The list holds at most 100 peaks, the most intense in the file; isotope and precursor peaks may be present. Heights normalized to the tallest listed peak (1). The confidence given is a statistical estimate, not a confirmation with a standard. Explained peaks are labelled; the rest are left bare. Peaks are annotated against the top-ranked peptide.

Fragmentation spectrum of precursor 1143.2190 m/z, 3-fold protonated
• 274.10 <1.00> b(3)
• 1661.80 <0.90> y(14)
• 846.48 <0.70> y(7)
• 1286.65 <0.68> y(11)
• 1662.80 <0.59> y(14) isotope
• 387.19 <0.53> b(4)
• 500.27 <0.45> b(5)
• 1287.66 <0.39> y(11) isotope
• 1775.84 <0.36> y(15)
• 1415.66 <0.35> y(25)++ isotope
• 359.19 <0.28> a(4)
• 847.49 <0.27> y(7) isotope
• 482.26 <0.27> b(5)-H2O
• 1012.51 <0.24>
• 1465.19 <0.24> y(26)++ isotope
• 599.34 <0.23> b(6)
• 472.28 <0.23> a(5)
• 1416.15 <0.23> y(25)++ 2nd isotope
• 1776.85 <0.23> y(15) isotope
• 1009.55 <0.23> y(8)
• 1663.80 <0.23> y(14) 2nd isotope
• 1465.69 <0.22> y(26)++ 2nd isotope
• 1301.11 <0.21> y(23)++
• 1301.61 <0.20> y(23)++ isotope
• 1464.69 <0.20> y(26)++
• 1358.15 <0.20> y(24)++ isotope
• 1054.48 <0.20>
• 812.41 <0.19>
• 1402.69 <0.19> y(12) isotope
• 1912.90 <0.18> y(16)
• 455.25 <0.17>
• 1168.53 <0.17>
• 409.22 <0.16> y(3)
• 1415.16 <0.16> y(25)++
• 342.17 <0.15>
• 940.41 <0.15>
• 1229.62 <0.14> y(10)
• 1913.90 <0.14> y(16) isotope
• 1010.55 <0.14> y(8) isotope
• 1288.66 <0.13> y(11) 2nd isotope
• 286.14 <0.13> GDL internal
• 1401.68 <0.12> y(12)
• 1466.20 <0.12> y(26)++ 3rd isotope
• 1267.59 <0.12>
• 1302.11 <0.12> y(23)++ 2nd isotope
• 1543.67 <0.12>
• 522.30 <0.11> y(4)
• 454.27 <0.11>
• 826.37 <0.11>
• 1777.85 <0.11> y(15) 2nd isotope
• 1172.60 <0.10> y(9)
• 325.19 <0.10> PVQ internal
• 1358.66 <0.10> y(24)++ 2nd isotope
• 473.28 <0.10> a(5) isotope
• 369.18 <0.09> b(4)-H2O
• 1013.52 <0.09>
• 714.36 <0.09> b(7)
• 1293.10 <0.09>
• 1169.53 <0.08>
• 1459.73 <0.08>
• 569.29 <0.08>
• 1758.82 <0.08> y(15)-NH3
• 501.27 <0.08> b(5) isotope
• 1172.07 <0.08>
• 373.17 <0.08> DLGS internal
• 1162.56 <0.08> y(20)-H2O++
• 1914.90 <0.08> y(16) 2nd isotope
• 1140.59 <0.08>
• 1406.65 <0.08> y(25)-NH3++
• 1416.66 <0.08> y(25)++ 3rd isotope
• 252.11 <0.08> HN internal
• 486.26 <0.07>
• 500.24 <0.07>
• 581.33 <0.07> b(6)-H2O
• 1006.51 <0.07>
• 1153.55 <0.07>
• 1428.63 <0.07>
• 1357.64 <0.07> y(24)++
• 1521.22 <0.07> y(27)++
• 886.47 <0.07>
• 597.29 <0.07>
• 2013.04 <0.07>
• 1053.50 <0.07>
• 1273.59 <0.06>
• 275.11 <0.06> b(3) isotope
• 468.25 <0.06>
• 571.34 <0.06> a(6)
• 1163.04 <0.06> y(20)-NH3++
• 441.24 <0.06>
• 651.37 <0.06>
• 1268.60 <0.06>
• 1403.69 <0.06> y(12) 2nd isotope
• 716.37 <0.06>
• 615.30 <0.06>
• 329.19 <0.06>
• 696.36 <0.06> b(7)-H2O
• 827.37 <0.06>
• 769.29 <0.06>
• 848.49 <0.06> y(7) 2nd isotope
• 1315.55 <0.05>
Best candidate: TGDLLVDLGSDQTSLHNPYN(+0.98)GGYYPVQLSFR
Reliability: 99%
Calculated mass: 3426.6368 Da; Cleavages seen: 17 of 30; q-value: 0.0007; Organism: Sparus aurata; Precursor neutral mass: 3426.635 Da

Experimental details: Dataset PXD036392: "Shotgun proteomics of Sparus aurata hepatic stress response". Sample source (organism): Sparus aurata. Conditions of this sample: material: liver; trial: net handling; time: 45 days. Proteolysis was carried out with trypsin. Instrument = Q Exactive.